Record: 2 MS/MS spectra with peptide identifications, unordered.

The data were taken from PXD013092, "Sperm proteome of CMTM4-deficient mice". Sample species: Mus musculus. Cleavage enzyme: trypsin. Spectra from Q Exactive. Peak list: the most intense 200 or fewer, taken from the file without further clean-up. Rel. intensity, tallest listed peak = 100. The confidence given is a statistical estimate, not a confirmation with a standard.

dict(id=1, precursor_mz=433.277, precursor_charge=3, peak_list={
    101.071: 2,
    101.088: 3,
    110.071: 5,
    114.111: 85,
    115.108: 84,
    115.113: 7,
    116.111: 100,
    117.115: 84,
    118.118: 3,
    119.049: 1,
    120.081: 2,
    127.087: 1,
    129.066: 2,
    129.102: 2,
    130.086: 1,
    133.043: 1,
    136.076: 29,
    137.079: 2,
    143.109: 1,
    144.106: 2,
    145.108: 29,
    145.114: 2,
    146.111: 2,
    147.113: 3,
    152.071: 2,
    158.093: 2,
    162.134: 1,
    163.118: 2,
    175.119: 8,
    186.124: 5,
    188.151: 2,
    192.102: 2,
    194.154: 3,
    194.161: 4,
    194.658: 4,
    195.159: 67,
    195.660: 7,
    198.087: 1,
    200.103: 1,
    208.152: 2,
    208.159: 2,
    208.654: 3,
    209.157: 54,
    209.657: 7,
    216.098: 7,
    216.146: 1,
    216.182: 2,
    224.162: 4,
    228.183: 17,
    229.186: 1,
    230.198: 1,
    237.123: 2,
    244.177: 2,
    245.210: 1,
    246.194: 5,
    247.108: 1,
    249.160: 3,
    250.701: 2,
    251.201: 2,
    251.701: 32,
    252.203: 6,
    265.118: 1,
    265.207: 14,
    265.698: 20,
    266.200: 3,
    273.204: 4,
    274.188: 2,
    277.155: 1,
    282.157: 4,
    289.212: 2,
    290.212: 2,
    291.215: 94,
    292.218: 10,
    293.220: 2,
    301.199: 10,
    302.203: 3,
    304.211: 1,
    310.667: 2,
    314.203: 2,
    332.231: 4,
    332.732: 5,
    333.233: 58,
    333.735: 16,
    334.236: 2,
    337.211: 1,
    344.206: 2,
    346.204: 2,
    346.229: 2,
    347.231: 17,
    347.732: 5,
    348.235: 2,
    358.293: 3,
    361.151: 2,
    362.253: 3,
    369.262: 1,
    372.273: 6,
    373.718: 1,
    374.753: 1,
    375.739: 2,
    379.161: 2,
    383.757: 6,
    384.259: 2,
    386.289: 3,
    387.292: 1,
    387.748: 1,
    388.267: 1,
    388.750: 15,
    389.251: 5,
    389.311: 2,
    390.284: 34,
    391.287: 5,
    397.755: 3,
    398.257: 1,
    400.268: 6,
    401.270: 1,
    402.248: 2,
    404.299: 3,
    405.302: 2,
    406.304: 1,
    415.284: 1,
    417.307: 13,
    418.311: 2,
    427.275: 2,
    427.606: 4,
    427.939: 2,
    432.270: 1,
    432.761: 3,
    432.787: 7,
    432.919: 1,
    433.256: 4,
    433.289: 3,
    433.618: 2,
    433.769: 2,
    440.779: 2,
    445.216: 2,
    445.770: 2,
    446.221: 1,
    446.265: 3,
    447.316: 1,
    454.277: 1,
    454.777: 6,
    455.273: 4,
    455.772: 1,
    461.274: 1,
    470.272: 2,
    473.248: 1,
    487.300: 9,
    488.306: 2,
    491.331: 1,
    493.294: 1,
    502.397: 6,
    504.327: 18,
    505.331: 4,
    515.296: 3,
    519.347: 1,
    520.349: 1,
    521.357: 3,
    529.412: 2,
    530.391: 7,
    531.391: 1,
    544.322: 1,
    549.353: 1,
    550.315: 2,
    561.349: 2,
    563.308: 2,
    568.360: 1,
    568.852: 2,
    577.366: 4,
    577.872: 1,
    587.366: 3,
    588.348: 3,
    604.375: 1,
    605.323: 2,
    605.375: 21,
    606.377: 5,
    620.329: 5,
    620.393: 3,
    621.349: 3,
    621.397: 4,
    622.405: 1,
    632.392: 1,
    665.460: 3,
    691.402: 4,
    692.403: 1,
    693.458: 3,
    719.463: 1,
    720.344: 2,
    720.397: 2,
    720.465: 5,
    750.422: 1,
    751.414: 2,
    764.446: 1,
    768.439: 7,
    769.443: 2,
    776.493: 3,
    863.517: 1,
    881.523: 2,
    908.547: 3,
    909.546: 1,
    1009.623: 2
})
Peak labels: 291.22 = y1+ +K(itraq4), 390.28 = y2+ +V, 504.33 = y3+ +N, 605.38 = y4+ +T, 768.44 = y5+ +Y, 881.52 = y6+ +I, 417.31 = b1+ +(itraq4)-K(itraq4), 209.16 = b1++, 530.39 = b2+ +I, 265.70 = b2++, 693.46 = b3+ +Y, 347.23 = b3++, 397.76 = b4++ +T, 908.55 = b5+ +N, 454.78 = b5++, 273.20 = y1-H2O+, 274.19 = y1-NH3+, 372.27 = y2-H2O+, 487.30 = y3-NH3+, 587.37 = y4-H2O+, 588.35 = y4-NH3+, 750.42 = y5-H2O+, 751.41 = y5-NH3+, 863.52 = y6-H2O+, 776.49 = b4-H2O+, 388.75 = b4-H2O++, 445.77 = b5-H2O++, 446.27 = b5-NH3++, 389.31 = a1+, 502.40 = a2+, 665.46 = a3+, 427.28 = precursor-H2O+++, 427.61 = precursor-NH3+++, 198.09 = internal TN-H2O, 216.10 = internal TN, 237.12 = internal YT-CO, 247.11 = internal YT-H2O, 249.16 = internal IY-CO, 265.12 = internal YT, 277.16 = internal IY, 361.15 = internal YTN-H2O, 379.16 = internal YTN, 136.08 = imm. Y, 145.11 = intact tag, 114.11 = tag reporter, 115.11 = tag reporter, 115.11 = tag reporter, 116.11 = tag reporter, 117.12 = tag reporter, 118.12 = tag reporter isotope, 137.08 = imm. Y isotope, 146.11 = intact tag isotope, 209.66 = b1++ isotope, 266.20 = b2++ isotope, 292.22 = y1+ isotope, 293.22 = y1+ 2nd isotope, 347.73 = b3++ isotope, 348.24 = b3++ 2nd isotope, 389.25 = b4-H2O++ isotope, 391.29 = y2+ isotope, 398.26 = b4++ isotope, 418.31 = b1+ isotope, 427.94 = precursor-NH3+++ isotope, 488.31 = y3-NH3+ isotope, 505.33 = y3+ isotope, 531.39 = b2+ isotope, 606.38 = y4+ isotope, 769.44 = y5+ isotope, 909.55 = b5+ isotope
First choice: (itraq4)-K(itraq4)IYTNVK(itraq4)
Confidence: very strong
Other contenders: n/a
Source protein: Transmembrane 9 superfamily member 3 (Tm9sf3, Q9ET30)
Organism: Mus musculus

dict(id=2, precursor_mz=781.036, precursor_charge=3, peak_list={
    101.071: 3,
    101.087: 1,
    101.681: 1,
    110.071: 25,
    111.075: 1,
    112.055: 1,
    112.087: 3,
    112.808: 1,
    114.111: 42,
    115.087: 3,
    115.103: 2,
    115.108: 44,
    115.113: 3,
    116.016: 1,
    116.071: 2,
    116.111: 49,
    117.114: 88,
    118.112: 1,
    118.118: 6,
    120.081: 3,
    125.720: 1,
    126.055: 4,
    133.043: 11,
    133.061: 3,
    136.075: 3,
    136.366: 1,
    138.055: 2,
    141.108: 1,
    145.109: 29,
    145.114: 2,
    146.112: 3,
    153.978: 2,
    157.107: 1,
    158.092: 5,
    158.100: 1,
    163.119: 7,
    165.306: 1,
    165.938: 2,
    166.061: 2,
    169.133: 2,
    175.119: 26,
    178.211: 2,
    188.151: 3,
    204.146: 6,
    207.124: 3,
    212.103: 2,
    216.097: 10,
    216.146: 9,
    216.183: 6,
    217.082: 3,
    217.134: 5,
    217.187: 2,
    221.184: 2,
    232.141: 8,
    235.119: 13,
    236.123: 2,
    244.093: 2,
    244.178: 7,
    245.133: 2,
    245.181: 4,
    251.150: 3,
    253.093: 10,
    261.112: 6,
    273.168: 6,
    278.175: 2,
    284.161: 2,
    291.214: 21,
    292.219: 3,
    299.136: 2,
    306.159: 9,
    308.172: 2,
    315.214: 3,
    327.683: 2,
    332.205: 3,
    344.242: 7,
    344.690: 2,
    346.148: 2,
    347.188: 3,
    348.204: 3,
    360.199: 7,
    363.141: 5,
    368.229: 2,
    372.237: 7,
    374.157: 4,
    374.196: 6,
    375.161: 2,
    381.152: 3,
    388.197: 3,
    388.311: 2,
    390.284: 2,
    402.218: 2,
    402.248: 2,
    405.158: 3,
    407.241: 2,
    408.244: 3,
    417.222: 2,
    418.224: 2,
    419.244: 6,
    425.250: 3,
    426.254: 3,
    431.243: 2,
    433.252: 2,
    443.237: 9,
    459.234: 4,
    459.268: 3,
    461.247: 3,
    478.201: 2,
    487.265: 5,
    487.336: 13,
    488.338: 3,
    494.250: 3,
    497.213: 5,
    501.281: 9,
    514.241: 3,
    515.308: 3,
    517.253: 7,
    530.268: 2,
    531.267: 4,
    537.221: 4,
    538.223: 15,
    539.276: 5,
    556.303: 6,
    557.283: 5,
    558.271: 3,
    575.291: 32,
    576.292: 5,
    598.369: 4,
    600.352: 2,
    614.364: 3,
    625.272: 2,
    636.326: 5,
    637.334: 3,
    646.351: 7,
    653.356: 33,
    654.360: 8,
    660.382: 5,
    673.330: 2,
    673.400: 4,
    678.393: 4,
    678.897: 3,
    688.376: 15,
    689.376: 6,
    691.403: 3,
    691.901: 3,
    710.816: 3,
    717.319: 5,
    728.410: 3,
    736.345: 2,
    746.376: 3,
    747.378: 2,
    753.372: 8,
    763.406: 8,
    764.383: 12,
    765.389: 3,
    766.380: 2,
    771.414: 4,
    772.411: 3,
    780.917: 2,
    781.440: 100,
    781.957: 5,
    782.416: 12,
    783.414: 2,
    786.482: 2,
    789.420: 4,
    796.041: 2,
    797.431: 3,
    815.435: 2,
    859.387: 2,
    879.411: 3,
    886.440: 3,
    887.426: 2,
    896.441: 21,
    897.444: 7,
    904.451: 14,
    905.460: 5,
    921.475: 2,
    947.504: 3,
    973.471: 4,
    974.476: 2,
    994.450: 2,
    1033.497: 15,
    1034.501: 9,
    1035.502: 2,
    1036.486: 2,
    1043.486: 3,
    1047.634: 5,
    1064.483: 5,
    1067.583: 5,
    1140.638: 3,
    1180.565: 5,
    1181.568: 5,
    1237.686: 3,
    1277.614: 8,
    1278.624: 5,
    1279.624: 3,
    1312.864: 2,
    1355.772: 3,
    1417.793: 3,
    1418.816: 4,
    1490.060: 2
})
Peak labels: 175.12 = y1+ +R, 306.16 = y2+ +M, 419.24 = y3+ +L, 556.30 = y4+ +H, 653.36 = y5+ +P, 896.44 = y7+ +DQ, 1033.50 = y8+ +H, 517.25 = y8++, 1180.57 = y9+ +F, 1277.61 = y10+ +P, 232.14 = b1+ +(itraq4)-S, 360.20 = b2+ +Q, 461.25 = b3+ +T, 575.29 = b4+ +N, 688.38 = b5+ +L, 789.42 = b6+ +T, 904.45 = b7+ +D, 1064.48 = b8+ +C(cam), 157.11 = y1-H2O+, 158.09 = y1-NH3+, 402.22 = y3-NH3+, 539.28 = y4-NH3+, 636.33 = y5-NH3+, 764.38 = y6-NH3+, 879.41 = y7-NH3+, 710.82 = y11-NH3++, 443.24 = b3-H2O+, 557.28 = b4-H2O+, 558.27 = b4-NH3+, 771.41 = b6-H2O+, 886.44 = b7-H2O+, 887.43 = b7-NH3+, 204.15 = a1+, 332.21 = a2+, 433.25 = a3+, 660.38 = a5+, 1036.49 = a8+, 207.12 = internal PH-CO, 216.10 = internal TN, 217.08 = internal TD, 235.12 = internal PH, 244.09 = internal DQ, 245.13 = internal LM, 251.15 = internal HL, 253.09 = internal HD, 348.20 = internal PHL, 381.15 = internal HDQ, 405.16 = internal C(cam)PF, 478.20 = internal HDQP, 497.21 = internal PFHD, 625.27 = internal PFHDQ, 101.07 = imm. Q, 110.07 = imm. H, 112.09 = imm. R-NH3, 120.08 = imm. F, 133.04 = imm. C(cam), 145.11 = intact tag, 114.11 = tag reporter, 115.10 = tag reporter, 115.11 = tag reporter, 115.11 = tag reporter, 116.11 = tag reporter, 117.11 = tag reporter, 111.08 = imm. H isotope, 118.12 = tag reporter isotope, 146.11 = intact tag isotope, 236.12 = internal PH isotope, 576.29 = b4+ isotope, 637.33 = y5-NH3+ isotope, 654.36 = y5+ isotope, 689.38 = b5+ isotope, 765.39 = y6-NH3+ isotope, 772.41 = b6-H2O+ isotope, 897.44 = y7+ isotope, 905.46 = b7+ isotope, 1034.50 = y8+ isotope, 1035.50 = y8+ 2nd isotope, 1181.57 = y9+ isotope, 1278.62 = y10+ isotope, 1279.62 = y10+ 2nd isotope
First choice: (itraq4)-SQTNLTDC(cam)PFHDQPHLMR
Confidence: very strong
Other contenders: n/a
Source protein: Cystatin-C (Cst3, P21460)
Organism: Mus musculus